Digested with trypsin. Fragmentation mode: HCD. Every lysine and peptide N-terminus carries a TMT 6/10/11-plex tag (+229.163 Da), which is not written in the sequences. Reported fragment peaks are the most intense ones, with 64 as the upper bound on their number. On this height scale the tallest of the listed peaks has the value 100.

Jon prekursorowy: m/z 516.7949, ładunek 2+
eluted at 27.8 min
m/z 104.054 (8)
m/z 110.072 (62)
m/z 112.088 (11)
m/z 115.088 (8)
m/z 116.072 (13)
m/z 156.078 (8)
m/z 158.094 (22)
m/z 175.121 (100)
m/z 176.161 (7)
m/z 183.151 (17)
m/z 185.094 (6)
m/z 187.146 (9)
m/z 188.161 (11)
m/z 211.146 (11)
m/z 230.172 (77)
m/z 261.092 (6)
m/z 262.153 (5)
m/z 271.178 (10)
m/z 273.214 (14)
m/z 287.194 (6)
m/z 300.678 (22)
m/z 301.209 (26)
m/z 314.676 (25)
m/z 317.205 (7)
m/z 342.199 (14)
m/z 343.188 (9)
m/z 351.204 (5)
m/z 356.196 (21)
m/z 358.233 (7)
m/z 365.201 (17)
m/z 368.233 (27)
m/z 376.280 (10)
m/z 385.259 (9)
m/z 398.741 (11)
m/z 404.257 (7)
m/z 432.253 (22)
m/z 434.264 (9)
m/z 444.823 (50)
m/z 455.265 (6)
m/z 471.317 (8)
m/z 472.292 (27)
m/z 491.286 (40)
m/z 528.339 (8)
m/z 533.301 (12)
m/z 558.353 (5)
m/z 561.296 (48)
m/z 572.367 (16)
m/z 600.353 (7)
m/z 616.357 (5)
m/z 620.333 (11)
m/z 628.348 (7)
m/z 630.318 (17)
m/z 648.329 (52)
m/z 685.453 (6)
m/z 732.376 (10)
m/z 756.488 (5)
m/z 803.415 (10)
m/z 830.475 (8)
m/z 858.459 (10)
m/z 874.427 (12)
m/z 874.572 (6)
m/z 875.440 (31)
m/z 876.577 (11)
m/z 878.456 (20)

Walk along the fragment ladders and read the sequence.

In neutral form, the 2+ precursor at m/z 516.7949 has a mass of 1031.575 Da.

y ions, from the C-terminus, starting at water plus a proton (19.018):
y1 175.121: +156.103 = R
y3 385.259: +210.138 = a mass that would fit L/I + P
y4 472.292: +87.033 = S
y6 732.376: +260.084 = a mass that would fit E + M
Subtract the last y ion from the whole peptide (MH+): 300.21 = A with the terminal +229.16

In the b series, reading runs from the N-terminus and begins at a proton (1.007):
b1 301.209: +300.202 = A with the terminal +229.16
b2 432.253: +131.044 = M
b3 561.296: +129.043 = E
b4 648.329: +87.033 = S
Step from the last b ion to MH+ less water: 366.24 = an unassigned stretch

Combined: AMES[210.138]R. These steps give only the mass of each gap.

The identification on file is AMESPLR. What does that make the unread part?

- PL: calculated 210.137, observed 210.138
Whole peptide: calculated 1031.564 Da, measured 1031.575.

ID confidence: 98%
Annotation: 104.054 (imm(M)), 112.088 (imm(R-NH3)), 158.094 (y1-NH3), 175.121 (y1), 230.172 (whole tag), 271.178 (y2-NH3), 273.214 (a1), 301.209 (b1), 368.233 (y3-NH3), 385.259 (y3), 404.257 (a2), 432.253 (b2), 455.265 (y4-NH3), 472.292 (y4), 533.301 (a3), 561.296 (b3), 620.333 (a4), 630.318 (b4-H2O), 648.329 (b4), 732.376 (y6)